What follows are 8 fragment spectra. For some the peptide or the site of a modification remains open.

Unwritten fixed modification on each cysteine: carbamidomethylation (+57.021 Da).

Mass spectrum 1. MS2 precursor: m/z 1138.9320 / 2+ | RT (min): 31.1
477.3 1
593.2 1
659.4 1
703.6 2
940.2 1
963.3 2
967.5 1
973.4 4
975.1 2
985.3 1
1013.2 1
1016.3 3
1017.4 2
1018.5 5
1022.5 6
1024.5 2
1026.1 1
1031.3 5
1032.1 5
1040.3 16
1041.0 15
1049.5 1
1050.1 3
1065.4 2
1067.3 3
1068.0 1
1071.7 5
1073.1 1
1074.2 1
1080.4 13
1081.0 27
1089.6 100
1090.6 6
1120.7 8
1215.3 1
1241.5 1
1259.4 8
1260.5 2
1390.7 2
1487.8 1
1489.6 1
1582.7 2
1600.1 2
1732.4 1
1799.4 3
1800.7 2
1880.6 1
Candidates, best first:
- KTS[Phospho]FDENDS[Phospho]EELEDKDSK picked at isotope +1 [0.65]
- KT[Phospho]SFDENDS[Phospho]EELEDKDSK picked at isotope +1 [0.05]
Peak assignments, assuming the first: 963.3 [y8], 975.1 [y16-H3PO4 2+], 1016.3 [b17-H3PO4 2+], 1089.6 [precursor-H3PO4 2+], 1215.3 [b10-H3PO4], 1259.4 [y10], 1260.5 [y10 13C], 1799.4 [b14]

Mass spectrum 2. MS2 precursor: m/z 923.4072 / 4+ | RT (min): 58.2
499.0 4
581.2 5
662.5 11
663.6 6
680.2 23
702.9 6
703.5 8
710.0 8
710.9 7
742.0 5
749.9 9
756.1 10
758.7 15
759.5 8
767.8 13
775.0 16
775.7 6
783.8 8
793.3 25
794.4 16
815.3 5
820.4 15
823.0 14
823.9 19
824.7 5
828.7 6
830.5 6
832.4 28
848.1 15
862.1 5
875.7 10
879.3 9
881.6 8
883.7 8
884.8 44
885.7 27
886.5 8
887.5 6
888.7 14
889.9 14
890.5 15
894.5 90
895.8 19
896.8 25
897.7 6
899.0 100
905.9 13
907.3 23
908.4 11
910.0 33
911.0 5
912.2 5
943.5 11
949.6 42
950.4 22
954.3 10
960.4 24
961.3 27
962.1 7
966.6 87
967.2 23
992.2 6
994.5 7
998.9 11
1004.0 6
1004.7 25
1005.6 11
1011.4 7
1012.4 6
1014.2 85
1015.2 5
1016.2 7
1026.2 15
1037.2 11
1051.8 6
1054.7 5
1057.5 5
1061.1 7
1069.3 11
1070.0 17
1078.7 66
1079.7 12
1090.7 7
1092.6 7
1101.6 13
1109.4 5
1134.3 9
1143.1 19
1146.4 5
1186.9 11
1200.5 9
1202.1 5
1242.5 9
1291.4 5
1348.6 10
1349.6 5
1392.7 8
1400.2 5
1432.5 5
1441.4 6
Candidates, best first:
- NHTPMVINSDT[Phospho]DEEEEEEEEEVSAALTLAHLK picked at isotope +1 [0.65]
- NHTPMVINS[Phospho]DTDEEEEEEEEEVSAALTLAHLK picked at isotope +1 [0.20]
Protein's organism: Mus musculus
Peak assignments, assuming the first: 680.2 [b6], 767.8 [b13 2+], 793.3 [b7], 794.4 [b7 13C], 820.4 [y15 2+], 832.4 [b14 2+], 884.8 [y16 2+], 896.8 [b15 2+], 899.0 [precursor-H3PO4 4+], 907.3 [b8], 908.4 [b8 13C], 912.2 [b16-H3PO4 2+], 949.6 [y17 2+], 961.3 [b16 2+], 966.6 [y25 3+], 994.5 [b9], 1014.2 [y18 2+], 1026.2 [b17 2+], 1078.7 [y19 2+], 1109.4 [b10], 1143.1 [y20 2+], 1200.5 [y21 2+], 1348.6 [y23 2+], 1400.2 [y25-H3PO4 2+]

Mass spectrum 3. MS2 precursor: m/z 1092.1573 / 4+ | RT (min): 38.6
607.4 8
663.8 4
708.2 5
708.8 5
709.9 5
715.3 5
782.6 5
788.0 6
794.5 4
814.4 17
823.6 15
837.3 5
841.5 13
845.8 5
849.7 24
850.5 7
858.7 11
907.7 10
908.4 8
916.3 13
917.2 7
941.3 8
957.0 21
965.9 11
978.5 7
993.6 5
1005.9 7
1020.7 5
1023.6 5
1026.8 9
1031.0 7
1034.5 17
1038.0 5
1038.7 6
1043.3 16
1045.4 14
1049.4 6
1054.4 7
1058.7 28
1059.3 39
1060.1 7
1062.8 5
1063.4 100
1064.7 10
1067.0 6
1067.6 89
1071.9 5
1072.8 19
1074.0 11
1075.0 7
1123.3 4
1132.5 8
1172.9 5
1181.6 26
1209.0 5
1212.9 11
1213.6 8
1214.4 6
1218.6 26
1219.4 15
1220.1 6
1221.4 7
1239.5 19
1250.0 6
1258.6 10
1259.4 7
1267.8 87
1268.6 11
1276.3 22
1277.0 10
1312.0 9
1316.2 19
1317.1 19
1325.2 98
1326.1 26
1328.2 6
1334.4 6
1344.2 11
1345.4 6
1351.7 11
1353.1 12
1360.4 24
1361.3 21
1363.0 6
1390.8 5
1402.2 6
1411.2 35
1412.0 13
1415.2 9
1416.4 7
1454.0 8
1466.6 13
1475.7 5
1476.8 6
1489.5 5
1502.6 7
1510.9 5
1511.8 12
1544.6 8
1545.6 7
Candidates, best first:
- DLHDDDEDEEMAETADGDSMNVEESS[Phospho]QGSTTS[Phospho]DHLQHK picked at isotope +1 [0.20]
- DLHDDDEDEEMAETADGDSMNVEES[Phospho]SQGSTTS[Phospho]DHLQHK picked at isotope +1 [0.15]
- DLHDDDEDEEMAETADGDSMNVEESSQGS[Phospho]TTS[Phospho]DHLQHK picked at isotope +1 [0.10]
- DLHDDDEDEEMAETADGDSMNVEESS[Phospho]QGSTT[Phospho]SDHLQHK picked at isotope +1 [0.05]
Peak assignments, assuming the first: 823.6 [b14 2+], 858.7 [b15 2+], 916.3 [b16 2+], 965.9 [y16 2+], 1023.6 [y18-H3PO4 2+], 1045.4 [y8], 1067.6 [precursor-H3PO4 4+], 1132.5 [y20-H3PO4 2+], 1181.6 [y20 2+], 1213.6 [b10], 1214.4 [b10 13C], 1239.5 [y21 2+], 1267.8 [y22 2+], 1276.3 [y23-H3PO4 2+], 1325.2 [y23 2+], 1360.4 [y24 2+], 1411.2 [y25 2+], 1475.7 [y26 2+], 1544.6 [b13], 1545.6 [b13 13C]

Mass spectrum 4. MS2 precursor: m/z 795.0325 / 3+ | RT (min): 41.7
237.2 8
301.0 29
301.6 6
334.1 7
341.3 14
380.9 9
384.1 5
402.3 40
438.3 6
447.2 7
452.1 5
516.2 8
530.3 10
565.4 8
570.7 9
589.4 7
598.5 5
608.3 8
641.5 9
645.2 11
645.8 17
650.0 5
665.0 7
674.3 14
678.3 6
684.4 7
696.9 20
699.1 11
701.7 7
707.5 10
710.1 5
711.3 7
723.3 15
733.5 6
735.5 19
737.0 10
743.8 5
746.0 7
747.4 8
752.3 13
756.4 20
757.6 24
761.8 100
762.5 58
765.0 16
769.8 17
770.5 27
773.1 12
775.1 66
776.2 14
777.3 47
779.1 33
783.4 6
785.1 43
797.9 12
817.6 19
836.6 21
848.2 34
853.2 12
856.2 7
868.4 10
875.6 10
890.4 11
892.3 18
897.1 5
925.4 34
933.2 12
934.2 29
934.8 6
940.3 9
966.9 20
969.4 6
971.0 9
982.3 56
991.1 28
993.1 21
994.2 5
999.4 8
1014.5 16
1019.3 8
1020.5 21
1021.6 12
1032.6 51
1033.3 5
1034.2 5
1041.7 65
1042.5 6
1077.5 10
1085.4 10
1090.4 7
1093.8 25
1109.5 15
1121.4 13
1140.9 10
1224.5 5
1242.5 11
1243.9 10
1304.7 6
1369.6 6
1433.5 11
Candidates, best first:
- SRWDETPASQMGGST[Phospho]PVLTPGK picked at isotope +1 [0.70]
- SRWDETPASQMGGS[Phospho]TPVLTPGK picked at isotope +1 [0.15]
- SRWDETPAS[Phospho]QMGGSTPVLTPGK picked at isotope +1 [0.05]
Protein's organism: Mus musculus
Peak assignments, assuming the first: 301.0 [y3], 384.1 [y4-H2O], 402.3 [y4], 645.2 [b11 2+], 674.3 [b5], 746.0 [b14 2+], 761.8 [precursor-H3PO4 3+], 775.1 [b6], 776.2 [b6 13C], 836.6 [b15 2+], 892.3 [y8], 925.4 [b8-H2O or b17-H2O 2+], 934.2 [b17 2+], 982.3 [b18-H2O 2+ or b18-NH3 2+], 991.1 [b18 2+], 1032.6 [b19-H2O 2+], 1041.7 [b19 2+], 1109.5 [b21-H2O 2+], 1224.5 [y12]

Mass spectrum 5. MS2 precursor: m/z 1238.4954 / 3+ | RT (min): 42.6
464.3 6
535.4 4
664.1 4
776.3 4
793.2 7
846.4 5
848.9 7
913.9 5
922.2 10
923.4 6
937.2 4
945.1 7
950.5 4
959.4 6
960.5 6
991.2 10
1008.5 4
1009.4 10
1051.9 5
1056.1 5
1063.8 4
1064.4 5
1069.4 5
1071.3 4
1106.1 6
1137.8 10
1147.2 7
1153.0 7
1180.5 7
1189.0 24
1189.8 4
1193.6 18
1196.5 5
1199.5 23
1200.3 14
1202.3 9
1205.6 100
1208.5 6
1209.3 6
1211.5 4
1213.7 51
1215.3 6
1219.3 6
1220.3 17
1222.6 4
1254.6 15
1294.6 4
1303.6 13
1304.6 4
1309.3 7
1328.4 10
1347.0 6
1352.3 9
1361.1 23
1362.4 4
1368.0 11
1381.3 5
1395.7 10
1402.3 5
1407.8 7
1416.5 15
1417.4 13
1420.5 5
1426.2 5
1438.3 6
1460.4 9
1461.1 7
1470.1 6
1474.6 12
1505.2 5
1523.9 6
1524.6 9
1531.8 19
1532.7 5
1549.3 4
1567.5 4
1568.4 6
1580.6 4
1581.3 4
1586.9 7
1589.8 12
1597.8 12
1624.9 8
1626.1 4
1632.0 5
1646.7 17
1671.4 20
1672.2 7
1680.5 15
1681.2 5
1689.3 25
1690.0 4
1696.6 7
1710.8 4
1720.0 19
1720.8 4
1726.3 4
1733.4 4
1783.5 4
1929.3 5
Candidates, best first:
- CIFTQNVQDVRS[Phospho]DNEEEEEEEEEEEAESTK picked at isotope +2 [0.85]
- CIFTQN[Deamidated]VQDVRS[Phospho]DNEEEEEEEEEEEAESTK picked at isotope +1 [0.10]
PTMs: phosphorylation on S12
Elemental formula: C145H224N39O71PS
Calculated mass: 3710.4575 Da
Protein's organism: Mus musculus
Peak assignments, assuming the first: 464.3 [y4], 535.4 [y5], 793.2 [y7], 846.4 [b7-NH3], 922.2 [y8], 923.4 [y8 13C], 959.4 [b16-H3PO4 2+], 1008.5 [b16 2+], 1137.8 [b18 2+], 1153.0 [b19-H3PO4 2+], 1180.5 [y10], 1202.3 [b19 2+], 1303.6 [y21 2+], 1361.1 [y22 2+], 1395.7 [b22 2+], 1420.5 [y12-H2O], 1460.4 [b23 2+], 1474.6 [y24 2+], 1524.6 [b24 2+], 1531.8 [y25 2+], 1567.5 [y13], 1624.9 [b26 2+], 1680.5 [b27-H2O 2+ or b27-NH3 2+], 1689.3 [b27 2+], 1696.6 [y14], 1720.0 [y28 2+]

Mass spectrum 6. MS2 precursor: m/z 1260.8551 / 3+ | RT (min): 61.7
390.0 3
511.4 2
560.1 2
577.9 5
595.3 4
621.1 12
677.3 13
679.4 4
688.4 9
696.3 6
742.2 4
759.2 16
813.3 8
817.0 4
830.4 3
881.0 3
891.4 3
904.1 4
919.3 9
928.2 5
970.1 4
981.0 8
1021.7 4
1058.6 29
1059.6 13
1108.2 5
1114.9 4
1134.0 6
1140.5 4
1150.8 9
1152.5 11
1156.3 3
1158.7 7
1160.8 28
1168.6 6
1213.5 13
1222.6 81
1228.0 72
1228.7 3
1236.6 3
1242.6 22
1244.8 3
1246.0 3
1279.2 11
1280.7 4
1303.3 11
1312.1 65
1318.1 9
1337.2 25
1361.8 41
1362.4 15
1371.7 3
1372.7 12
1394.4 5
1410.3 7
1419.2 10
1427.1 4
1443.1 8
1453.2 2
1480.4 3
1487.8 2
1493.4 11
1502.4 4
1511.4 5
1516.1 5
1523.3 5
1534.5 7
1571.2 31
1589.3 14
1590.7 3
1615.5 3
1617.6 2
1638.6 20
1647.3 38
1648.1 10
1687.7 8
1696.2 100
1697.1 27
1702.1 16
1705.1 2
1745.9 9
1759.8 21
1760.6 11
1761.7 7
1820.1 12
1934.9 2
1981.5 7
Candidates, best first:
- STTVPNIDGS[Phospho]LN[Deamidated]T[Phospho]EDDDDDEDDVVDLAANSLLNK [0.50]
- STTVPN[Deamidated]IDGS[Phospho]LNT[Phospho]EDDDDDEDDVVDLAANSLLNK [0.20]
- STTVPNIDGS[Phospho]LNT[Phospho]EDDDDDEDDVVDLAANSLLNK picked at isotope +1 [0.10]
Peak assignments, assuming the first: 688.4 [y6], 696.3 [b7-NH3], 759.2 [y7], 830.4 [y8], 919.3 [b17-H3PO4 2+], 981.0 [y18 2+], 1058.6 [y10], 1059.6 [y10 13C], 1160.8 [y21 2+], 1228.0 [precursor-H3PO4 3+], 1280.7 [b12], 1312.1 [b23 2+], 1361.8 [b24 2+], 1371.7 [y13], 1427.1 [b26-H3PO4 2+], 1534.5 [y27 2+], 1590.7 [b14], 1638.6 [b30-H2O 2+], 1647.3 [b30 2+], 1687.7 [y30-H2O 2+ or b15-H2O], 1696.2 [y30 2+]

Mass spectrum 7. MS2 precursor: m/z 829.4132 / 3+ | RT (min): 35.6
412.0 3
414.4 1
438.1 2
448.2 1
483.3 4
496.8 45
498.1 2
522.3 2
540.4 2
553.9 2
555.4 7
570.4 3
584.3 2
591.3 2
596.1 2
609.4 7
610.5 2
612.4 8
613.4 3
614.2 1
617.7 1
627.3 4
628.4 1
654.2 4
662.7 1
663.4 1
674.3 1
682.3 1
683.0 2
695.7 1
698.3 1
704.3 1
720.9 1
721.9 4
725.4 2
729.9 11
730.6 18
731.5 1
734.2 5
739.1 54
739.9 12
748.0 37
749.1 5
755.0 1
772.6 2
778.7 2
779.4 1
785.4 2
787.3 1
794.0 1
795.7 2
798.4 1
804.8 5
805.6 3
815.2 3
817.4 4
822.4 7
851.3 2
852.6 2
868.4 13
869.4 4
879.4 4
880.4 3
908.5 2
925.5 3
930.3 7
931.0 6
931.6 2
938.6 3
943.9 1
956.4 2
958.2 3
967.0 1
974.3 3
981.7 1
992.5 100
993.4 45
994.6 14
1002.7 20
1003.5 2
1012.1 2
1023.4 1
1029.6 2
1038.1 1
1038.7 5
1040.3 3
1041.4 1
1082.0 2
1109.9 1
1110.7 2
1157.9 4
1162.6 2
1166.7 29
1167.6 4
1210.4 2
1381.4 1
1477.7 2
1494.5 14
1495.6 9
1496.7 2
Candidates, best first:
- GPP[Oxidation]GSAGSP[Oxidation]GKDGLNGLP[Oxidation]GPIGPP[Oxidation]GP[Oxidation]R [0.40]
- GPP[Oxidation]GSAGSP[Oxidation]GKDGLNGLP[Oxidation]GPIGP[Oxidation]P[Oxidation]GPR [0.30]
Peak assignments, assuming the first: 483.3 [b6], 496.8 [y10 2+], 555.4 [y5], 612.4 [y6], 613.4 [y6 13C], 627.3 [b8], 628.4 [b8 13C], 739.1 [b17-H2O 2+], 748.0 [b17 2+], 822.4 [y8], 879.4 [y9], 925.5 [b11], 992.5 [y10], 993.4 [y10 13C], 1002.7 [y21 2+], 1040.3 [b12], 1041.4 [b12 13C], 1166.7 [y25 2+], 1494.5 [b17], 1495.6 [b17 13C]

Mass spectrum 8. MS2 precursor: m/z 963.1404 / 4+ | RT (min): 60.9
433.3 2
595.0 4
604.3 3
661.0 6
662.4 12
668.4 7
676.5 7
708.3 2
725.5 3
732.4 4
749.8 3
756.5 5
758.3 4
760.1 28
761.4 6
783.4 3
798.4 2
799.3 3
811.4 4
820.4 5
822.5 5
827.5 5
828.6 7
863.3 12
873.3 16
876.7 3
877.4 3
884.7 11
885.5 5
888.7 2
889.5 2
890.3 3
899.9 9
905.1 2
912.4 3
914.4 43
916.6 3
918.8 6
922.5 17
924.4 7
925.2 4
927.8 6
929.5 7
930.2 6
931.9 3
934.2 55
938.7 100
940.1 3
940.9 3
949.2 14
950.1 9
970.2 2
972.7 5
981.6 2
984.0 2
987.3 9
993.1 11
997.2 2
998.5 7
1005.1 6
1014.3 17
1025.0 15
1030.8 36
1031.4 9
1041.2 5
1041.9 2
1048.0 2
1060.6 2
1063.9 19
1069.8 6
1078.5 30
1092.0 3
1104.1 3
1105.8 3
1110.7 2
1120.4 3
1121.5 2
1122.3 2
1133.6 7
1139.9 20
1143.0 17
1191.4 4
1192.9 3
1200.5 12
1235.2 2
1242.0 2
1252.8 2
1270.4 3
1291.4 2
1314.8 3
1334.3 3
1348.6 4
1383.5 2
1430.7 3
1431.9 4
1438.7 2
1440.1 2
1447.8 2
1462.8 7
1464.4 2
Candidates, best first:
- NHT[Phospho]PMVINS[Phospho]DT[Phospho]DEEEEEEEEEVSAALTLAHLK [0.90]
PTMs: phosphorylation on T3, phosphorylation on S9 and phosphorylation on T11
Elemental formula: C150H240N39O71P3S
Calculated mass: 3848.5302 Da
Mass error: +0.6 ppm
Protein's organism: Mus musculus
Peak assignments: 760.1 [b6], 863.3 [b14-H3PO4 2+], 873.3 [b7], 884.7 [y16 2+], 922.5 [y24-H3PO4 3+], 927.8 [b15-H3PO4 2+], 938.7 [precursor-H3PO4 4+], 949.2 [y17 2+ or y24-H2O 3+], 987.3 [b8], 993.1 [y25 3+], 1014.3 [y18 2+], 1030.8 [y26 3+], 1063.9 [y27 3+], 1078.5 [y19 2+], 1139.9 [y29 3+], 1143.0 [y20 2+], 1200.5 [y21 2+]

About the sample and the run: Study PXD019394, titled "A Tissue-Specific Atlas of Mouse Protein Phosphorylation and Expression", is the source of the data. The material is from Mus musculus. Part of a tissue atlas of mouse protein expression and phosphorylation across nine tissues. These runs hold brain protein expression profiled by GeLC-MS, with 12 gel slices, and testis phosphoproteome profiled by SCX fractionation and IMAC enrichment, with 12 fractions each injected twice. The digest was prepared with trypsin. Acquisition details: instrument LTQ Orbitrap, fragmentation CID. Fragment masses are of low resolution, good to about 0.5 m/z.